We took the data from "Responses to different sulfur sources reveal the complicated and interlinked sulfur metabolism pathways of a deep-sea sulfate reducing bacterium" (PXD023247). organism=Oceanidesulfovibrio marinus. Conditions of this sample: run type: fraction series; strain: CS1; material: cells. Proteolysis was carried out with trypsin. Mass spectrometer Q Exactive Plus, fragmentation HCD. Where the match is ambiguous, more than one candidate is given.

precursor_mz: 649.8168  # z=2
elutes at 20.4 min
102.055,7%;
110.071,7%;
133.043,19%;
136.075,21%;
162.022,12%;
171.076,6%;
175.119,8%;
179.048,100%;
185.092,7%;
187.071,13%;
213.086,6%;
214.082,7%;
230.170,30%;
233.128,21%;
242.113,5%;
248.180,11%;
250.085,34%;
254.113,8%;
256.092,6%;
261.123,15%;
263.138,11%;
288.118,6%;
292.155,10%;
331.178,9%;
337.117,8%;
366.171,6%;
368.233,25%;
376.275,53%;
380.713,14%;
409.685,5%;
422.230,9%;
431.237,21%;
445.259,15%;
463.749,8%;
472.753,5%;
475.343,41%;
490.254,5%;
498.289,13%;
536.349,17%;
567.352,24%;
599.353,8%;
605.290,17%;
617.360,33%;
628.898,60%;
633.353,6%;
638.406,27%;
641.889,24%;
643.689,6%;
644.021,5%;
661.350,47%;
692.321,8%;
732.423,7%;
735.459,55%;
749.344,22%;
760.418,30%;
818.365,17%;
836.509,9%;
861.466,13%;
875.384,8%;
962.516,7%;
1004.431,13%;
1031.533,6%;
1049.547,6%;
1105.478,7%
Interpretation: (tmt)-GPNYVTTSAC(cam) - confident
Formula: C52[13C]4H88N13[15N]O19S | Theoretical neutral mass: 1297.6175 Da | Precursor error: +1.2 ppm | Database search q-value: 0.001 | Species: Oceanidesulfovibrio marinus | Measured neutral mass: 1297.619 Da | Peptide ends: one end was not made by the enzyme | Order not fixed by the main ion series: G1-N3
Identified fragments: immonium C(cam) at 133.04; immonium Y at 136.08; y1 at 179.05; cleaved tag at 230.17; y2 at 250.09; y3 at 337.12; b3 at 498.29; a4 at 633.35; b4 at 661.35; a5 at 732.42; b5 at 760.42; b6 at 861.47; b7 at 962.52; b8-18 at 1031.53; b8 at 1049.55